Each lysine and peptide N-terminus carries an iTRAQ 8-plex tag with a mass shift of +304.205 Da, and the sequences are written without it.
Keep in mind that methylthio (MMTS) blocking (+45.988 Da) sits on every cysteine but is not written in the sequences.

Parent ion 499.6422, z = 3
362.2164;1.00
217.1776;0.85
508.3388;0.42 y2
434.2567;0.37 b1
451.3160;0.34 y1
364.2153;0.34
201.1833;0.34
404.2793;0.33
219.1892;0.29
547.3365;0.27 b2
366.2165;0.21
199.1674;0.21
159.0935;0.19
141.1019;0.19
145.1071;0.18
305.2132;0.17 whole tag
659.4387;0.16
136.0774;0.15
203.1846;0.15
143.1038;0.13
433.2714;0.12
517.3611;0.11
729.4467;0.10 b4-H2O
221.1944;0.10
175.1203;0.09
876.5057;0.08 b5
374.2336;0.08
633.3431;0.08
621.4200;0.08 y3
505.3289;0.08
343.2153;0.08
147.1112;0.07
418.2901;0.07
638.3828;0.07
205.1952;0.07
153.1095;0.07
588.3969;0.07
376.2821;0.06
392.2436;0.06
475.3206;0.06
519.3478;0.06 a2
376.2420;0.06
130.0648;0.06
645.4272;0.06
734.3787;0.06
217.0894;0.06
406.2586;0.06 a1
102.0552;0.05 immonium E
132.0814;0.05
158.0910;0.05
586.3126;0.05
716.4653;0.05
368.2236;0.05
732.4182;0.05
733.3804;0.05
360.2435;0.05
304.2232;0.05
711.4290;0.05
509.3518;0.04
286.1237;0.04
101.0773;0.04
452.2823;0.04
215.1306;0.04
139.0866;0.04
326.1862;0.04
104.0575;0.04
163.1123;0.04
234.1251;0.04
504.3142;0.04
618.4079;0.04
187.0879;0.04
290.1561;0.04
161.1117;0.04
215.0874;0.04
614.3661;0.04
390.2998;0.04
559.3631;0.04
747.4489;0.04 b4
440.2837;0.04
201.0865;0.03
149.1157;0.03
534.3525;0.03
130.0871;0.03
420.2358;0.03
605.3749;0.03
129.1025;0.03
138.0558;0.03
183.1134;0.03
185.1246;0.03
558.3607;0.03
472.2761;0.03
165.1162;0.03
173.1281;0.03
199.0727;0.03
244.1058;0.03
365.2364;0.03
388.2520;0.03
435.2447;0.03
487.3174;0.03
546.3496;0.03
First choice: EILSELGK (confidence 0.98)
Elemental formula: C53[13C]14H117N15[15N]2O20
Backbone bonds with an ion: 6 of 7
Stretches of unproven order: L3-S4

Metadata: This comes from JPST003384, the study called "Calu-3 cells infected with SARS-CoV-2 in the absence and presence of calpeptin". The analysed material came from Homo sapiens. Conditions of this sample: strain: Calu-3; material: cells. Digestion was done with trypsin. Instrument = TripleTOF 5600.